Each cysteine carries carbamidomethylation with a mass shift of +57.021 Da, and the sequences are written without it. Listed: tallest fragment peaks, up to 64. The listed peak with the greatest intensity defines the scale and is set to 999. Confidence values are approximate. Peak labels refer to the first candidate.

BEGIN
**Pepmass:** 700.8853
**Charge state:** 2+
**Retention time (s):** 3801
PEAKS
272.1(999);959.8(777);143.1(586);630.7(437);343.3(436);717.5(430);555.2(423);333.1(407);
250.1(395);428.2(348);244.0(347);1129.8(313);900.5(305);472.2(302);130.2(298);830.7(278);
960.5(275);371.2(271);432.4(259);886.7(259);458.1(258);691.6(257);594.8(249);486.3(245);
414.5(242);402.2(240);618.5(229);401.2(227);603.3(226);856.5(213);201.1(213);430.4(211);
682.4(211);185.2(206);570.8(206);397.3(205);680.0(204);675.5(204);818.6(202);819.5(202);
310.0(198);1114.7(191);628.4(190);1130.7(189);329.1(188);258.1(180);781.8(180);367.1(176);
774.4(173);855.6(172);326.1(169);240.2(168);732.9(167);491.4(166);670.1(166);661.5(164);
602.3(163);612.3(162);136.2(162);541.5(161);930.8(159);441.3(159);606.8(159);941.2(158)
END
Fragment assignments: y_3 +GEK (333.1), y_4 +V (432.4), y_6 +SV (618.5), y_7 +V (717.5), y_8 +I (830.7), y_9 +E (959.8), y_11 +AV (1129.8), b_2 +AA (143.1), b_3 +E (272.1), b_4 +A (343.3), y_1-NH3 (130.2), a_5 or y_4-H2O (414.5), y_11 M+1 (1130.7)
First choice: AAEAVEIVSVVGEK
Confidence in the match: 99%
PTMs: none; Chemical formula: C61H105N15O22; Calculated mass: 1399.7559 Da; Cleavages seen: 9 of 13; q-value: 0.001; Order not shown by the fragments: S9-V10, G12-K14

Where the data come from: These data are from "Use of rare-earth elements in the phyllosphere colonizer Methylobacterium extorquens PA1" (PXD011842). Sample origin: Methylorubrum extorquens PA1. Sample details: strain: PA1; material: bacterial cells. Enzyme: trypsin. The instrument in this experiment was Orbitrap Fusion; ions were fragmented by HCD. The fragment scans are low resolution (about ±0.5 m/z).